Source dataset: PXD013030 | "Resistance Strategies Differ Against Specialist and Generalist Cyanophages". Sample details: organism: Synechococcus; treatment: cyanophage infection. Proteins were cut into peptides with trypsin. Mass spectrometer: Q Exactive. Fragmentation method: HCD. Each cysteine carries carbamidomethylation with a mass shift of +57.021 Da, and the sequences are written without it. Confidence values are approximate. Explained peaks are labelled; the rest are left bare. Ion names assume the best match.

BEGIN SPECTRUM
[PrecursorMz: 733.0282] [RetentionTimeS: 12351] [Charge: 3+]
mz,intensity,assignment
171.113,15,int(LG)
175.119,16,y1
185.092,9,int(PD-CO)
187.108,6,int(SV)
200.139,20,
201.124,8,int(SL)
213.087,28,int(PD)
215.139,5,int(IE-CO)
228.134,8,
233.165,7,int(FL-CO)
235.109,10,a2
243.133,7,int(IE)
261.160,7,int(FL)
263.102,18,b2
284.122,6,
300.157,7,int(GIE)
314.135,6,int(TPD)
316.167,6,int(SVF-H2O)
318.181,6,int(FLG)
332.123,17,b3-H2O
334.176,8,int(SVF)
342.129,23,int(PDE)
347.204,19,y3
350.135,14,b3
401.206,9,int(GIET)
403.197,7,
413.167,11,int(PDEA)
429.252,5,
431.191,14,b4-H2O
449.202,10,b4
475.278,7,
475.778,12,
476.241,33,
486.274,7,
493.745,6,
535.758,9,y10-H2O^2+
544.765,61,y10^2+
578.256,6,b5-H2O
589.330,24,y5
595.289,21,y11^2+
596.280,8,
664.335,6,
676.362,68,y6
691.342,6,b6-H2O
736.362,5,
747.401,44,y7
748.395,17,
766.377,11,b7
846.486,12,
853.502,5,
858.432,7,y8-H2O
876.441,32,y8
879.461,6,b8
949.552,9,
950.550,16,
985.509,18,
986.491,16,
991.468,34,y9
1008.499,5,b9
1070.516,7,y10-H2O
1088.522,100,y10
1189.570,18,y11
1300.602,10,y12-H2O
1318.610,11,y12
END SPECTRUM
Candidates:
1) FDSVFLGIETPDEASLETAR: 99%
Mods: none | Elemental formula: C97H149N23O35 | Precursor mass error: +1.9 ppm | Observed mass: 2196.063 Da | Order not shown by the fragments: F1-D2, F5-G7, L16-E17, T18-A19